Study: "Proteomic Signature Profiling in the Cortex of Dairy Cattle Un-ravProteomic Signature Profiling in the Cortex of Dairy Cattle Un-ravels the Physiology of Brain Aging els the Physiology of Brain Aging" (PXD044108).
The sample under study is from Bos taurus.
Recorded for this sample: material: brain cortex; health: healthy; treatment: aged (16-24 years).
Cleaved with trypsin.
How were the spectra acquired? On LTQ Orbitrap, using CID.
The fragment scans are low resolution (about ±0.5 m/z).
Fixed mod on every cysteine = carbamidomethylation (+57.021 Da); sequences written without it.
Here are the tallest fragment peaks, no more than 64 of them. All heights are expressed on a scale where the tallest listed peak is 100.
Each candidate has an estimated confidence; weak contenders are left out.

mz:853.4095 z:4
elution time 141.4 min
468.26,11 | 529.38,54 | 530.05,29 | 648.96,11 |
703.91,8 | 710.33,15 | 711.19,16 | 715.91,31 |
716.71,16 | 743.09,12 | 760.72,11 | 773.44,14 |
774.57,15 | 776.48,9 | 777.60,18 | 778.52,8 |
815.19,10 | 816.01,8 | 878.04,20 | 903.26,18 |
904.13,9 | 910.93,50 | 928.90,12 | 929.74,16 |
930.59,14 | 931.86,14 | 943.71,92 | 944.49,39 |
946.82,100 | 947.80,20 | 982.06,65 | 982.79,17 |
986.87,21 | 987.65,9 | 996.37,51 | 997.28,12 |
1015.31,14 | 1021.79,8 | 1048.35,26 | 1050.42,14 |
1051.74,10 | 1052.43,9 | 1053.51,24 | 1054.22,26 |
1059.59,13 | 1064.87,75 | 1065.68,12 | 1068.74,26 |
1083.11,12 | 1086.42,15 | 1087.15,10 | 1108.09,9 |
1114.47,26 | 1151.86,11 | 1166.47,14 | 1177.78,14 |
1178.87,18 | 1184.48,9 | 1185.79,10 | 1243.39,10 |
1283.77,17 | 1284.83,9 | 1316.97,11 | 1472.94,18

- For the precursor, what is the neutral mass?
  The calculation (m/z − 1.00728) × 4 returns 3409.609 Da.

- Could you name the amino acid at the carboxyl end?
  Arginine, written R.

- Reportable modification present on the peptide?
  No.

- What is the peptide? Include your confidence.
  HACVPVDFEEVHVSSTADEEDIRNAIMAIR (confidence 0.99)

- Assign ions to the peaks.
  468.26 b4
529.38 y9++
715.91 y12++
773.44 y13++
903.26 y16++
946.82 y17++
982.06 y26+++ or b18-H2O++
996.37 y18++
1064.87 y19++
1114.47 y20++
1166.47 b10-H2O
1177.78 b21++
1178.87 y21++
1184.48 b10
1243.39 y22++
1283.77 y11-H2O or b11
1316.97 y23++

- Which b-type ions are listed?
  b4, b10 and b21.

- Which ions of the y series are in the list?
  y9, y12, y13, y16, y17, y18, y19, y20, y21, y22 and y23.